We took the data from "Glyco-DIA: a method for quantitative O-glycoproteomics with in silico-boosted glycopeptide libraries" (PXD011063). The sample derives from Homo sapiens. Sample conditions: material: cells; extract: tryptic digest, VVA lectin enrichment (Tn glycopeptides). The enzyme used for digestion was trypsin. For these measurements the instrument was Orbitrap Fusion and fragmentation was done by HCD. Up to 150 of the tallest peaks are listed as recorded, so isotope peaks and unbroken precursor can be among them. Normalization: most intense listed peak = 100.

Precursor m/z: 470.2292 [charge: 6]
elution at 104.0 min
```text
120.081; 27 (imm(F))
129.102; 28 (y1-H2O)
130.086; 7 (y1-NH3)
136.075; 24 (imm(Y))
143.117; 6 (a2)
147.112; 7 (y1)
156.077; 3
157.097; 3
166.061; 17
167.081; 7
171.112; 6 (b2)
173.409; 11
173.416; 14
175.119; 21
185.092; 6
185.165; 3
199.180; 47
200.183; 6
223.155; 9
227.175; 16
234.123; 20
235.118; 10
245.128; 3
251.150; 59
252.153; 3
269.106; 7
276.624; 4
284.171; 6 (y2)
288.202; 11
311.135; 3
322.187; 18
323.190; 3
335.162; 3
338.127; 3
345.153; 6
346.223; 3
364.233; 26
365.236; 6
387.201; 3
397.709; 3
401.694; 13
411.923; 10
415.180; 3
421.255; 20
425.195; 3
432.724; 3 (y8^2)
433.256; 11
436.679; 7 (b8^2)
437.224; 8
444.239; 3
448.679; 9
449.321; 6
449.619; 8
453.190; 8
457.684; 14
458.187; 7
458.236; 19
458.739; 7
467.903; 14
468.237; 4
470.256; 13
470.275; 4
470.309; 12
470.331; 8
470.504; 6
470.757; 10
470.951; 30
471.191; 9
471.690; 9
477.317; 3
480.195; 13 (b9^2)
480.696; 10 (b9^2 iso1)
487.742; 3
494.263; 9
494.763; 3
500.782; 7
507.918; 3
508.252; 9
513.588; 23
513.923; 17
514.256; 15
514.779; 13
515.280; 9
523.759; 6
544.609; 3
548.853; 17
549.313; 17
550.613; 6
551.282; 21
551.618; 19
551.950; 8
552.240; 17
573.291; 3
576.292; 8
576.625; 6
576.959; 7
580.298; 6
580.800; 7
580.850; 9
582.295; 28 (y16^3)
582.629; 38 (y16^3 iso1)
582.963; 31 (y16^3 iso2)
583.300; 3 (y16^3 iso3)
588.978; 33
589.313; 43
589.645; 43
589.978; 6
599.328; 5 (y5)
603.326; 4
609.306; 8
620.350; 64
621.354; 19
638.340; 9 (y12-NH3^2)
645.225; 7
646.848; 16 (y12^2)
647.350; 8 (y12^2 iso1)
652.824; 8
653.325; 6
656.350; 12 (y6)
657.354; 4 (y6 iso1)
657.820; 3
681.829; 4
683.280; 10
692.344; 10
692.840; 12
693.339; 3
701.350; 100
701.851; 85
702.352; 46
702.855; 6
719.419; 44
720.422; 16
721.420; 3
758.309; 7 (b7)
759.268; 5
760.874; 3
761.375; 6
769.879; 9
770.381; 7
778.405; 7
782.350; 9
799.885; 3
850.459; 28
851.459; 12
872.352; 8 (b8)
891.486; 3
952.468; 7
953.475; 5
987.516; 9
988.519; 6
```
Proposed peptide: LGDHGYDNSLPSMHPFLAAHGPAFHK (probable, 90%)
Monoisotopic mass: 2815.3289 Da
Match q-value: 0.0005
Measured neutral mass: 2815.332 Da
Order taken from the database: L1-G2, D3-D7, P11-H14, P15-A18, A19-H20, P22-F24